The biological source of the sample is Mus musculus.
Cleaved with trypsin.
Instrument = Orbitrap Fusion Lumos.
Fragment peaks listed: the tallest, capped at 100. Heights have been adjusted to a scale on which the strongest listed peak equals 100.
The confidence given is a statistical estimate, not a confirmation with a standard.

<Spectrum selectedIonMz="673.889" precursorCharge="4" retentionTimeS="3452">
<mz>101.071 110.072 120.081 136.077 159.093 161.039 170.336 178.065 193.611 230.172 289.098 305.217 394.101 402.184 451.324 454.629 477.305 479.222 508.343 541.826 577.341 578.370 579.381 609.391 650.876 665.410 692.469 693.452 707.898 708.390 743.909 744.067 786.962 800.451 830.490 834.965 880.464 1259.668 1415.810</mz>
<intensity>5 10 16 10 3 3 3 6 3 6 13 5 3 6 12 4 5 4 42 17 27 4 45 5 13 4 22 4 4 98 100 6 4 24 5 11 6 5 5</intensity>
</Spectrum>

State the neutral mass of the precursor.
Result 2691.527 Da; calc: (m/z − 1.00728) × 4.

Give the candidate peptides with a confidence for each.
(+304.21)-SK(+304.21)EEAFDAIC(+57.02)QLIAGK(+304.21) (0.99)

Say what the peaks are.
101.071: Imm-Q
120.081: Imm-F
289.098: internal C(+57.02)Q
305.217: tag ion
402.184: internal IC(+57.02)Q
451.324: y(1)
477.305: b(3)(2+)
508.343: y(2)
541.826: b(4)(2+)
577.341: b(5)(2+)
579.381: y(3)
650.876: b(6)(2+)
692.469: y(4)
708.390: b(7)(2+)
743.909: b(8)(2+)
800.451: b(9)(2+)
880.464: b(10)(2+)

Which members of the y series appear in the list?
y1, y2, y3 and y4.

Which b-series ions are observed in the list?
b3, b4, b5, b6, b7, b8, b9 and b10.

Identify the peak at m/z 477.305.
Ion b(3)(2+) is the peak at m/z 477.305: the first 3 residues (SKE), charge 2+.